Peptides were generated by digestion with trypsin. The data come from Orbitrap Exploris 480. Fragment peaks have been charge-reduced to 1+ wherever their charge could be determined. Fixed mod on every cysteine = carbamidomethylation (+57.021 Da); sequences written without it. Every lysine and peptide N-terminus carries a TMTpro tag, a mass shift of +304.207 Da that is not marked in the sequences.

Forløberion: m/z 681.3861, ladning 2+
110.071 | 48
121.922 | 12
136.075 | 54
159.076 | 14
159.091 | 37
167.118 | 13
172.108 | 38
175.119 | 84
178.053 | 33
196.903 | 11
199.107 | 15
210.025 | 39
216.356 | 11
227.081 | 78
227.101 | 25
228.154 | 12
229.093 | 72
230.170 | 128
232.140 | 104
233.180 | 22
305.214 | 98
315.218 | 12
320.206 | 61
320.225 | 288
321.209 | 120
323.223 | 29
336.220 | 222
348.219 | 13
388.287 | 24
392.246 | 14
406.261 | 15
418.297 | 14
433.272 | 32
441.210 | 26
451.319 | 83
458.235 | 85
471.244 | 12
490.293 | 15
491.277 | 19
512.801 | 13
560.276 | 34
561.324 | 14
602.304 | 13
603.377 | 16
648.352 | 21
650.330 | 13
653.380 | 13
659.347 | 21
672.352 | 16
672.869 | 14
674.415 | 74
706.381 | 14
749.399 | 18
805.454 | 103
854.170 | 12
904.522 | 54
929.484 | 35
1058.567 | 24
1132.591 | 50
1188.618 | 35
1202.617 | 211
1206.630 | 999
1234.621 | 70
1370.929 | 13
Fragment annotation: y1 +R = 175.119 | y2 +G = 232.140 | y4 +PE = 458.235 | y9 = 929.484 | b1 +Q = 433.272 | b2 +G = 490.293 | b3 +L = 603.377 | b4 +A = 674.415 | b5 +M = 805.454 | b6 +V = 904.522 | y4-NH3 = 441.210 | p-NH3++ = 672.869 | intact tag = 305.214
Peptide candidates:
1. QGLAMVPEGR (highly likely, 90%)
Modified residues: only the fixed ones; Molecular formula: C52[13C]7H101N15[15N]2O17S; Monoisotopic mass: 1360.7458 Da; Share of listed intensity explained: 19%; Cleavages seen: 8 of 9; Neutral mass: 1360.758 Da; Order taken from the database: P7-E8